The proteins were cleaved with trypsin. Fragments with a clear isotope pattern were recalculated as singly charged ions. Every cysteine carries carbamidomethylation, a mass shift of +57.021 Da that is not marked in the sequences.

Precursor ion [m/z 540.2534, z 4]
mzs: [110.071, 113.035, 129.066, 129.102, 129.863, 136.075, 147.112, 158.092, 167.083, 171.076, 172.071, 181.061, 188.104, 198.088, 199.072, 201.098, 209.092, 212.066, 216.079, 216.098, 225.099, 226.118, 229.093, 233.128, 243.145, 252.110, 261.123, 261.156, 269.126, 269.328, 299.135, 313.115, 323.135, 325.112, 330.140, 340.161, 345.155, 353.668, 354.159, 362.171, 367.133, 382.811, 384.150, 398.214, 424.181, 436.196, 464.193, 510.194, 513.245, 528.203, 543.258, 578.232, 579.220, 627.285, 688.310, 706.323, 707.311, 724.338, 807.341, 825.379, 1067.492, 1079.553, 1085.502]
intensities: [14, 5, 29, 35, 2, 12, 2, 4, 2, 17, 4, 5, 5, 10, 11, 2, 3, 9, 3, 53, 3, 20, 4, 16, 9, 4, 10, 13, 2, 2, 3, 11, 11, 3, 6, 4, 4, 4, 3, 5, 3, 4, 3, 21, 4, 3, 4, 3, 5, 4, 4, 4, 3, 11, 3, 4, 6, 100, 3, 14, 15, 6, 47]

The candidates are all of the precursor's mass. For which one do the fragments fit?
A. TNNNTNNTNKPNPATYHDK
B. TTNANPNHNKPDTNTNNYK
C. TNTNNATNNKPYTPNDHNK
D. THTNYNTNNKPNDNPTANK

TNTNNATNNKPYTPNDHNK (C). b and y ion matches: 3 for A, 1 for B, 10 for C and 3 for D.

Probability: 99%
Interpreted peaks:
724.34: y6
216.10: b2
1085.50: y9
129.10: y1-H2O
398.21: y3
233.13: int. PY-CO
1067.49: y9-H2O
825.38: y7
110.07: imm H
261.16: y2
136.08: imm Y
199.07: b2-NH3
627.29: y5
261.12: int. PY
198.09: b2-H2O
243.15: y2-H2O
330.14: int. NTN
707.31: y6-NH3
513.25: y4
188.10: a2
362.17: int. PYT
578.23: int. PNDHN
543.26: y9²⁺
706.32: y6-H2O
464.19: int. PNDH
252.11: int. HN
528.20: b5-NH3
353.67: y6-H2O²⁺
229.09: int. NN
367.13: int. NDH
354.16: y6-NH3²⁺
299.14: b3-H2O
201.10: int. NN-CO
147.11: y1